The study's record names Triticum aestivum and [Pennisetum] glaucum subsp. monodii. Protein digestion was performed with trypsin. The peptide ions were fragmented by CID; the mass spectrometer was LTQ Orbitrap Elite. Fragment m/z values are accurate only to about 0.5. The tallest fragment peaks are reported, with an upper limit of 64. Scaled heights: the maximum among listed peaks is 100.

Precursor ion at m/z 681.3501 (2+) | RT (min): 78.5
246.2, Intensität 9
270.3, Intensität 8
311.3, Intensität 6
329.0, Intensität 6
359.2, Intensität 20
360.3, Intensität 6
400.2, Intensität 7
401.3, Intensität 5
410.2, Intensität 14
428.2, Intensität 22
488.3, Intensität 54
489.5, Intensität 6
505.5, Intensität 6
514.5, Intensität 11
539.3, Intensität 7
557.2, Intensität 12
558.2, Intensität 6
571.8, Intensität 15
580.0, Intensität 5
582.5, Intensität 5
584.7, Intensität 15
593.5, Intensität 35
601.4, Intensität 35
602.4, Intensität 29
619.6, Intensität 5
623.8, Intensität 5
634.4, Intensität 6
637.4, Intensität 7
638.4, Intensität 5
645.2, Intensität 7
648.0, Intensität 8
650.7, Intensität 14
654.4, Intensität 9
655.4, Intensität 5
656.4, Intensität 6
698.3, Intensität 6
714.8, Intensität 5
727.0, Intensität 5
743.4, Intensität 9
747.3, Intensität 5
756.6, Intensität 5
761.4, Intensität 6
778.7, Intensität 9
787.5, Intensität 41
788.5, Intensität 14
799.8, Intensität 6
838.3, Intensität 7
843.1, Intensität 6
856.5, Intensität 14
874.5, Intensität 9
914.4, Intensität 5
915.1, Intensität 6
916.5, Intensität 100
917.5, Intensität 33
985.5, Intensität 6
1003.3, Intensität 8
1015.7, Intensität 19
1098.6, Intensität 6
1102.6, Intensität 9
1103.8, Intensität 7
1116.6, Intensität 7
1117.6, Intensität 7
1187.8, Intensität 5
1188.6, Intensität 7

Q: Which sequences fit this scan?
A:
- SATSVEDALEIAR [very high, 99%]

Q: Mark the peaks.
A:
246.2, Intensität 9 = y2+
270.3, Intensität 8 = ?
311.3, Intensität 6 = ?
329.0, Intensität 6 = ?
359.2, Intensität 20 = y3+
360.3, Intensität 6 = y3+ iso1
400.2, Intensität 7 = ?
401.3, Intensität 5 = ?
410.2, Intensität 14 = ?
428.2, Intensität 22 = b5-H2O+
488.3, Intensität 54 = y4+
489.5, Intensität 6 = y4+ iso1
505.5, Intensität 6 = ?
514.5, Intensität 11 = ?
539.3, Intensität 7 = ?
557.2, Intensität 12 = ?
558.2, Intensität 6 = ?
571.8, Intensität 15 = ?
580.0, Intensität 5 = ?
582.5, Intensität 5 = ?
584.7, Intensität 15 = ?
593.5, Intensität 35 = y11-H2O++
601.4, Intensität 35 = y5+
602.4, Intensität 29 = ?
619.6, Intensität 5 = ?
623.8, Intensität 5 = ?
634.4, Intensität 6 = ?
637.4, Intensität 7 = ?
638.4, Intensität 5 = ?
645.2, Intensität 7 = ?
648.0, Intensität 8 = ?
650.7, Intensität 14 = ?
654.4, Intensität 9 = y6-H2O+
655.4, Intensität 5 = ?
656.4, Intensität 6 = ?
698.3, Intensität 6 = ?
714.8, Intensität 5 = ?
727.0, Intensität 5 = ?
743.4, Intensität 9 = b8-H2O+
747.3, Intensität 5 = ?
756.6, Intensität 5 = ?
761.4, Intensität 6 = b8+
778.7, Intensität 9 = ?
787.5, Intensität 41 = y7+
788.5, Intensität 14 = y7+ iso1
799.8, Intensität 6 = ?
838.3, Intensität 7 = ?
843.1, Intensität 6 = ?
856.5, Intensität 14 = b9-H2O+
874.5, Intensität 9 = b9+
914.4, Intensität 5 = ?
915.1, Intensität 6 = ?
916.5, Intensität 100 = y8+
917.5, Intensität 33 = y8+ iso1
985.5, Intensität 6 = b10-H2O+
1003.3, Intensität 8 = ?
1015.7, Intensität 19 = y9+
1098.6, Intensität 6 = b11-H2O+
1102.6, Intensität 9 = y10+
1103.8, Intensität 7 = ?
1116.6, Intensität 7 = b11+
1117.6, Intensität 7 = ?
1187.8, Intensität 5 = ?
1188.6, Intensität 7 = ?

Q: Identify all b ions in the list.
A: b8, b9 and b11.

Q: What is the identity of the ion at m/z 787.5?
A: The identity of the m/z 787.5 peak is y7+: the last 7 residues (DALEIAR), charge 1+.

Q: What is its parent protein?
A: monodehydroascorbate reductase (NADH) (CFC21_109437, A0A9R1MKQ6, Triticum aestivum), residues 489 to 501; it is shared, with other genes numbering 3.